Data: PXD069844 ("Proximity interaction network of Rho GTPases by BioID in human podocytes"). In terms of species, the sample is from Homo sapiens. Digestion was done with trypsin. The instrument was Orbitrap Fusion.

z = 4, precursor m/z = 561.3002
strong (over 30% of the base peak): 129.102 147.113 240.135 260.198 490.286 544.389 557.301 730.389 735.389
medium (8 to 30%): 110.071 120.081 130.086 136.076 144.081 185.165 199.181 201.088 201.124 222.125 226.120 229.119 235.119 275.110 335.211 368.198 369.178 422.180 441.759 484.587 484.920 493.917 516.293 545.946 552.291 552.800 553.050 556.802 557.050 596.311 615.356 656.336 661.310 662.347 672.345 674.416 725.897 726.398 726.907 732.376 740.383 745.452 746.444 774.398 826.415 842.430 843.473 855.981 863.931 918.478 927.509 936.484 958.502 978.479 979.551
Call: EKLC(cm)FLDKVEPHATIAEIK (99%)
PTMs: carboxymethylation on C4
Elemental formula: C101H164N24O31S
Cleavages seen: 10 of 18
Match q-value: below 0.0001
Taxon: Homo sapiens
Measured neutral mass: 2241.172 Da
Stretches of unproven order: E1-K2, F5-L6, D7-E10, T14-E17
Fragment ions: [(110.071, "imm(H)"), (120.081, "imm(F)"), (129.102, "y1-H2O"), (130.086, "y1-NH3"), (147.113, "y1"), (222.125, "y4-NH3²⁺"), (240.135, "b2-H2O"), (260.198, "y2"), (422.180, "internal LC(cm)F"), (441.759, "y8²⁺"), (490.286, "y9²⁺"), (556.802, "precursor-H2O⁴⁺"), (557.050, "precursor-NH3⁴⁺"), (557.301, "precursor-NH3⁴⁺ 13C"), (661.310, "b5-H2O"), (662.347, "y17³⁺"), (672.345, "b11-NH3²⁺"), (674.416, "y6"), (725.897, "y13²⁺"), (726.398, "y13²⁺ 13C"), (740.383, "b12-H2O²⁺"), (745.452, "y7"), (774.398, "b6-H2O"), (826.415, "b14-H2O²⁺"), (855.981, "y15²⁺"), (918.478, "b16-H2O²⁺"), (936.484, "y16²⁺"), (979.551, "y9")]